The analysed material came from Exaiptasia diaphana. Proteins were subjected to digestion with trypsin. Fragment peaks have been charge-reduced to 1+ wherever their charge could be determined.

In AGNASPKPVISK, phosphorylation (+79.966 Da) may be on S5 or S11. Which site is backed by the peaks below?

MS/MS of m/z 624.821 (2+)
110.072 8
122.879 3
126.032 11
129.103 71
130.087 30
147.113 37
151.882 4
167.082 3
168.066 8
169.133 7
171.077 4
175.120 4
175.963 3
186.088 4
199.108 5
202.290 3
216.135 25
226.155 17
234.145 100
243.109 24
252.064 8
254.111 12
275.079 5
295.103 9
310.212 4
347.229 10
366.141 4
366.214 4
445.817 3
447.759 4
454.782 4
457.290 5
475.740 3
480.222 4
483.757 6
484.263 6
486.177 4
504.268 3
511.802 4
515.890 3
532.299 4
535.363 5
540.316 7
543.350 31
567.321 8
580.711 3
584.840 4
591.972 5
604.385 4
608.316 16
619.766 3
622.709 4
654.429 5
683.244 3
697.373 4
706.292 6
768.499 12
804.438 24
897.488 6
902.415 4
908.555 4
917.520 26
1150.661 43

The modification is located at S5, i.e. AGNAS(+79.97)PKPVISK. Judged by y2 at 234.145, y5 at 543.350 and y7 at 768.499, the fit is to S5 and not to S11.

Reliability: 99%
Fragment matches:
y1 +K 147.113
y2 +S 234.145
y3 +I 347.229
y5 +PV 543.350
y7 +PK 768.499
b3 +AGN 243.109
b7 706.292
b9 +PV 902.415
y1-H2O 129.103
y1-NH3 130.087
y2-H2O 216.135
y9-H3PO4 908.555
y9-H3PO4^2 454.782
y10-H3PO4^2 511.802
y11-H3PO4^2 540.316
b6-H3PO4 480.222
b7-H3PO4 608.316
b9-H3PO4 804.438
b10-H3PO4 917.520
internal-NA 186.088
internal-PK 226.155
internal-PVI 310.212
internal-PKPVI 535.363